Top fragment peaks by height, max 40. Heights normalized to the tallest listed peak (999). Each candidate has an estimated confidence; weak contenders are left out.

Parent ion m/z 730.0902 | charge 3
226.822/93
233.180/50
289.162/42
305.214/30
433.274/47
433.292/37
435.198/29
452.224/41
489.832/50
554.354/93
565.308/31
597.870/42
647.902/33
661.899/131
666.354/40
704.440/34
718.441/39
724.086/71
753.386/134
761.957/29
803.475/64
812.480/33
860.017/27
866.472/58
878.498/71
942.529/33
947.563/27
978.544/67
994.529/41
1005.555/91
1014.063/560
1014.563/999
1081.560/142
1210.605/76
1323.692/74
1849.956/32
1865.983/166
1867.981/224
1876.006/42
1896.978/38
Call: (tmtpro)-QK(tmtpro)LESQISTLYGGR
Estimated confidence: 99%
Modified residues: a TMTpro tag on the N-terminus and a TMTpro tag on K2 | Elemental formula: C84[13C]14H164N22[15N]4O29 | Calculated monoisotopic mass: 2187.2509 Da | Error: -1.0 ppm | Share of listed intensity explained: 37% | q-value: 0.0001 | Residues whose order the peaks leave open: G12-R14
Ion assignments:
1081.560 y10
753.386 y7
661.899 b6^2+
554.354 b4^2+
1210.605 y11
1323.692 y12
724.086 prec-H2O^3+
878.498 y13^2+
803.475 b9-H2O^2+
866.472 y8
489.832 b3^2+
433.274 b1
289.162 y3
597.870 b5^2+
994.529 y9
452.224 y4
666.354 y6
718.441 b7^2+
433.292 b2^2+
812.480 b9^2+
565.308 y5
305.214 tag ion
761.957 b8^2+
435.198 y4-NH3
860.017 b10-H2O^2+

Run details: The peptides result from digestion with trypsin. Instrument | Orbitrap Fusion Lumos.